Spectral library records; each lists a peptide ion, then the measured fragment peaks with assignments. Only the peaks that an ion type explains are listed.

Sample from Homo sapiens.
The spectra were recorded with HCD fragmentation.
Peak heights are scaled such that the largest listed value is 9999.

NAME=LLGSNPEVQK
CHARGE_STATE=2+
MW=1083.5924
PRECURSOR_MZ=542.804
#m/z	rel_int	ion
129.103	914	y1-H2O
130.087	483	y1-NH3
147.113	903	y1
171.113	503	int. LG
199.108	239	int. PE-CO
199.181	9999	a2
212.103	168	int. NP
227.103	1047	int. PE
227.176	2066	b2
228.135	329	int. VQ
257.161	530	y2-H2O
258.144	973	y2-NH3
259.104	102	int. GSN
275.172	828	y2
284.197	2099	b3
326.172	806	int. PEV
372.191	110	int. LGSN
374.240	1297	y3
454.230	628	int. PEVQ
485.271	163	b5
503.285	103	y4
582.328	241	b6
600.336	4062	y5
697.357	276	y6-NH3
714.379	948	y6
801.411	645	y7
840.425	512	y8-H2O
858.432	7968	y8
971.517	911	y9
Est. probability: 0.99

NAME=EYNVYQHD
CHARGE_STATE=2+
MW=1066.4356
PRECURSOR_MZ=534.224
#m/z	rel_int	ion
110.071	2275	H immonium
136.075	3029	Y immonium
186.123	1493	int. NV-CO
214.117	198	int. NV
253.093	1908	y2-H2O
265.117	3506	a2
271.103	9999	y2
275.102	4187	b2-H2O
278.114	245	int. YN
292.128	348	int. YQ
293.111	327	b2
381.150	1429	y3-H2O
382.134	2519	y3-NH3
389.144	7455	b3-H2O
399.160	304	y3
429.186	1394	int. YQH
488.214	307	b4-H2O
544.208	190	y4-H2O
562.225	4052	y4
661.287	975	y5
758.311	806	y6-NH3
775.333	1092	y6
Est. probability: 0.99

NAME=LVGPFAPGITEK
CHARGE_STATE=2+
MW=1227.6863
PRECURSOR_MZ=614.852
#m/z	rel_int	ion
120.082	595	F immonium
127.088	992	int. GP-CO
129.103	249	y1-H2O
147.114	310	y1
155.083	1488	int. GP
185.166	5107	a2
213.161	1595	b2
217.135	638	int. PF-CO
226.120	169	int. APG
245.130	576	int. PF
258.147	192	y2-H2O
268.167	246	int. PGI
270.182	510	b3
276.157	202	y2
302.152	1581	int. GPF
316.167	501	int. PFA
322.687	188	y6 2+
369.216	245	int. PGIT
373.189	1499	int. GPFA
377.206	958	y3
480.267	2658	y9 2+
490.290	167	y4
498.260	514	int. PGITE
499.772	218	y10-H2O 2+
500.270	239	y10-NH3 2+
508.779	1120	y10 2+
547.314	400	y5
557.351	201	a6
585.344	223	b6
626.356	481	y6-H2O
644.366	9999	y6
715.403	3427	y7
862.473	2229	y8
959.529	1149	y9
998.545	183	y10-H2O
1016.548	6601	y10
1115.621	312	y11
Est. probability: 0.99

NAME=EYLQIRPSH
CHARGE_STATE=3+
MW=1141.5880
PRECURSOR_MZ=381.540
#m/z	rel_int	ion
110.073	3327	H immonium
136.077	6874	Y immonium
156.078	5385	y1
214.157	583	int. LQ-CO
242.152	2135	int. LQ
243.112	577	y2
248.637	936	y4 2+
265.120	1623	a2
270.194	489	int. IR
275.105	504	b2-H2O
284.172	395	y7 3+
305.180	4692	y5 2+
340.164	1755	y3
360.204	5214	y6-H2O 2+
360.697	9999	y6-NH3 2+
369.209	5200	y6 2+
398.254	605	int. QIR
416.746	394	y7-H2O 2+
425.752	6147	y7 2+
496.267	2289	y4
511.342	529	int. LQIR
609.352	5297	y5
720.387	1538	y6-NH3
737.411	2593	y6
Est. probability: 0.99

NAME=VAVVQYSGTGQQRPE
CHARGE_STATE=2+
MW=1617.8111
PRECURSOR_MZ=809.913
#m/z	rel_int	ion
136.076	1156	Y immonium
143.118	1465	a2
171.113	6436	b2
245.113	1100	y2
270.181	9999	b3
327.203	1567	int. VVQ
341.255	1011	a4
369.249	1417	b4
398.240	1473	int. AVVQ
401.214	1187	y3
529.272	1077	y4
616.785	1137	y11-H2O 2+
714.353	2556	y6
815.402	1463	y7
872.421	4594	y8
Est. probability: 0.99

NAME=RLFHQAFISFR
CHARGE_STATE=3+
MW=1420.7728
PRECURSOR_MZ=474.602
#m/z	rel_int	ion
110.073	3835	H immonium
120.082	2605	F immonium
158.094	562	y1-NH3
175.121	2225	y1
277.666	2345	b4 2+
305.163	699	y2-NH3
322.190	500	y2
341.696	8993	b5 2+
368.702	670	b6-NH3 2+
377.215	4821	b6 2+
389.269	1170	a3
392.196	1141	y3-NH3
409.223	4648	y3
417.265	4309	b3
425.736	1578	y7-H2O 2+
450.750	912	b7 2+
468.927	3686	precursor-NH3 3+
522.308	4550	y4
526.330	2636	a4
554.325	9999	b4
669.377	7909	y5
682.384	459	b5
740.416	7714	y6
753.425	575	b6
851.445	1122	y7-NH3
868.477	1560	y7
Est. probability: 0.99